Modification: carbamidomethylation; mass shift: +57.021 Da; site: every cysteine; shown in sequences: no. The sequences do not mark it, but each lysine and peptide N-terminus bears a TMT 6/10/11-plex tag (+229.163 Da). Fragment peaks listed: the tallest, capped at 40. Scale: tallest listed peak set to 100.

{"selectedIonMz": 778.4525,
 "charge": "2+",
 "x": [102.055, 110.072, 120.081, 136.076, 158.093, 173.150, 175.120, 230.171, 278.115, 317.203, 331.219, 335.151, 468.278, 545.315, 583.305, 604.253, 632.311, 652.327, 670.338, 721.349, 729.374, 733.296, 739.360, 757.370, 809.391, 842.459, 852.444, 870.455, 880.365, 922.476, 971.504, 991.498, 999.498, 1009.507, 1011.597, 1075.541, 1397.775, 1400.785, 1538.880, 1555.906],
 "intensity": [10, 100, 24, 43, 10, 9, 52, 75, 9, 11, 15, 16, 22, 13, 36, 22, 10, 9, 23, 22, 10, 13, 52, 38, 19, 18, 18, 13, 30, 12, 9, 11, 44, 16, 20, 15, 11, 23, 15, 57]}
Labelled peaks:
175.12  y1+
1011.60  y6+
317.20  b1+
545.32  b3+
158.09  y1-NH3+
1555.91  p+
120.08  immonium F
230.17  cleaved tag
What it could be:
- SLDNFFAKR (very likely)
Modifications: only the fixed ones
Elemental formula: C66[13C]8H116N16[15N]2O18
Theoretical neutral mass: 1554.8924 Da
Precursor mass error: -1.3 ppm
Bond coverage: 3 of 8
Protein match: Protein CDV3 homolog (CDV3, Q9UKY7)
Protein positions: 8-16
Protein's organism: Homo sapiens
Measured neutral mass: 1554.890 Da

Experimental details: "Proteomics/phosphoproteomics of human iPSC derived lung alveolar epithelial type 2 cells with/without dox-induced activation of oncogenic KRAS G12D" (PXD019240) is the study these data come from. The sample originates from Homo sapiens. Sample details: strain: iPSC line with NKX2-1 GFP and SFTPC tdTomato reporters; material: iPSC-derived alveolar epithelial type 2 cells; genotype: doxycycline-inducible KRAS G12D in AAVS1; extract: whole proteome; tmt mix: doxycycline vs vehicle. Enzyme used for proteolysis: trypsin. Mass spectrometer: Q Exactive HF-X. Fragment m/z values are singly charged equivalents where a charge could be assigned, and as recorded otherwise.